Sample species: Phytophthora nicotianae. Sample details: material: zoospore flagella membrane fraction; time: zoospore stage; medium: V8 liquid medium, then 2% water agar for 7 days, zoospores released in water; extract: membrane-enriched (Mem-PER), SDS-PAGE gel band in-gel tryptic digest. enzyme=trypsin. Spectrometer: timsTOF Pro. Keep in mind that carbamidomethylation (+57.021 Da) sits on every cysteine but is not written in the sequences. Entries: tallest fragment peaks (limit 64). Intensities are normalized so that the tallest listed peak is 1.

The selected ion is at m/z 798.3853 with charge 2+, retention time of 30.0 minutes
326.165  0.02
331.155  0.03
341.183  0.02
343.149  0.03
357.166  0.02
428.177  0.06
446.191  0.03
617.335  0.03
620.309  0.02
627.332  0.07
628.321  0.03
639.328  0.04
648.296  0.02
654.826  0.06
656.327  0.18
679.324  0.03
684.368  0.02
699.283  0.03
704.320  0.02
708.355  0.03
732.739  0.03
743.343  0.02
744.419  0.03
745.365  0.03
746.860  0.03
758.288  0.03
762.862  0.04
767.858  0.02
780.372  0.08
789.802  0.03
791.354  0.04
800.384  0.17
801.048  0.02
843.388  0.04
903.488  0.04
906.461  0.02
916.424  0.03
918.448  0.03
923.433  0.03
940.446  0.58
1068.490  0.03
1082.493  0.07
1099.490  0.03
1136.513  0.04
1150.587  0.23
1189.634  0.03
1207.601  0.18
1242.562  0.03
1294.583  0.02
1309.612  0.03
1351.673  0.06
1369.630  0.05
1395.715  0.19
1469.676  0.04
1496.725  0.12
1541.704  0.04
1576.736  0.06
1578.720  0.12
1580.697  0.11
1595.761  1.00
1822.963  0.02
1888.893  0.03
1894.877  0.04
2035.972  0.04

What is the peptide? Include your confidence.
AESTGPIPEEGFFSK [99%]

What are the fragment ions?
  843.388 y7
  940.446 y8
  1150.587 y10
  1207.601 y11
  654.826 y12++
  762.862 y14++
  446.191 b5
  656.327 b7
  1068.490 b11
  923.433 y8-NH3
  428.177 b5-H2O
  1595.761 prec